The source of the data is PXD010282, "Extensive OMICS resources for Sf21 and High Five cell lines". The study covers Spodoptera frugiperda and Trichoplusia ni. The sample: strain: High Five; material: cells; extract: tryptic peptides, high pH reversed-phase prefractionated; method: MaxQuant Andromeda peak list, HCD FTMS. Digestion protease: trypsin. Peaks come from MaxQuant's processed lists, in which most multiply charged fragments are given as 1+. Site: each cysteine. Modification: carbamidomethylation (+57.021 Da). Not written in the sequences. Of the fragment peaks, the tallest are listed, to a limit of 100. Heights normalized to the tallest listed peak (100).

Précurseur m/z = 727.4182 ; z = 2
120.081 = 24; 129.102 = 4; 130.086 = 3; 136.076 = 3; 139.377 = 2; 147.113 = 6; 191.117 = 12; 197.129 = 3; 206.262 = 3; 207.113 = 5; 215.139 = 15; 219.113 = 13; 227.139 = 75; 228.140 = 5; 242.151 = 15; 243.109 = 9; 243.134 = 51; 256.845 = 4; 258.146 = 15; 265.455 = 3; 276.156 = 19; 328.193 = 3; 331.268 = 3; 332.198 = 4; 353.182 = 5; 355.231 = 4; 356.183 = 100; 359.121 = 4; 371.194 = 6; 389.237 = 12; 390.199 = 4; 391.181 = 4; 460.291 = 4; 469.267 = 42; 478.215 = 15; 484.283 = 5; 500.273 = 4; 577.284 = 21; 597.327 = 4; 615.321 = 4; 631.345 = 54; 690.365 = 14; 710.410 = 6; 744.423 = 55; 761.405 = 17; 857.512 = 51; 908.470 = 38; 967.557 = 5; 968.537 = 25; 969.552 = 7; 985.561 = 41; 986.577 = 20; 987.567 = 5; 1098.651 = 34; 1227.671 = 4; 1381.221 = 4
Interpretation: (+42.01)-ALEIQLINQIEK
Reliability: near certain
Modified residues: acetylation on the N-terminus
Formula: C65H112N16O21
Monoisotopic mass: 1452.8188 Da
Precursor error: +2.1 ppm
Intensity explained: 73%
Backbone bonds with an ion: 9 of 11
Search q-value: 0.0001
Residues the ladder does not order: A1-L2, N8-Q9
Peak labels:
* 129.102 = y1-H2O
* 130.086 = y1-NH3
* 147.113 = y1
* 215.139 = internal LE-CO
* 227.139 = b2
* 242.151 = internal IQ
* 243.109 = internal NQ
* 243.134 = internal LE
* 258.146 = y2-H2O
* 276.156 = y2
* 328.193 = a3
* 353.182 = internal EIQ-H2O
* 355.231 = internal IQL
* 356.183 = b3
* 371.194 = internal EIQ
* 389.237 = y3
* 469.267 = b4
* 484.283 = y8-H2O 2+
* 500.273 = y4-NH3
* 597.327 = b5
* 631.345 = y5
* 710.410 = b6
* 744.423 = y6
* 857.512 = y7
* 967.557 = y8-H2O
* 968.537 = y8-NH3
* 985.561 = y8
* 1098.651 = y9